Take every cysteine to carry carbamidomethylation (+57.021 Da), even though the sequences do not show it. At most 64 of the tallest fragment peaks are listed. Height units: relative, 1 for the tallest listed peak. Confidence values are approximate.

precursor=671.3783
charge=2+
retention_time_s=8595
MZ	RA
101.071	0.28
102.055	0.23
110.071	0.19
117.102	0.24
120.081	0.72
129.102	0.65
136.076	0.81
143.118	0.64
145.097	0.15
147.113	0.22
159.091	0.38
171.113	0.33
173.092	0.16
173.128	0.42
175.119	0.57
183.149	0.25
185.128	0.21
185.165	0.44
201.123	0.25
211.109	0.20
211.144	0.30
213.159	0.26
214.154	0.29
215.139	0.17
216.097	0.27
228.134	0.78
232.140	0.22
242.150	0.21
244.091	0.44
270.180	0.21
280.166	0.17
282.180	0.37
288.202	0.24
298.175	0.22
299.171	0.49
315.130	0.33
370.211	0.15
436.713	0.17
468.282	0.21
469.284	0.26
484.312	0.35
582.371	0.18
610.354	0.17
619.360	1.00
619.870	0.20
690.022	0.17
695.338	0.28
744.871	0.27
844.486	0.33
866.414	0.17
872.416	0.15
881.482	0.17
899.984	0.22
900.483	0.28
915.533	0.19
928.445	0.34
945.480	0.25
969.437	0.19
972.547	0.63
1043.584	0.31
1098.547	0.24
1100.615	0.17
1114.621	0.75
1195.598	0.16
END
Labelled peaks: [(175.119, "y1"), (288.202, "y2"), (844.486, "y8"), (915.533, "y9"), (972.547, "y10"), (1043.584, "y11"), (1114.621, "y12"), (228.134, "b2"), (299.171, "b3"), (370.211, "b4"), (211.109, "b2-NH3"), (244.091, "internal-GAD"), (315.130, "internal-AGAD"), (101.071, "Imm-Q")]
First choice: VQAAGAGADLISLR (confidence 99%)
Chemical formula: C57H100N18O19; Precursor error: +0.6 ppm; Share of listed intensity explained: 28%; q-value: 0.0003; Measured neutral mass: 1340.742 Da; Residues whose order the peaks leave open: V1-Q2, G7-S12

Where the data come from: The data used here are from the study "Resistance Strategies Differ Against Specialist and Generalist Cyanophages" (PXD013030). Recorded for this sample: organism: Synechococcus; treatment: cyanophage infection. Protein digestion was performed with trypsin. Acquired on Q Exactive with HCD.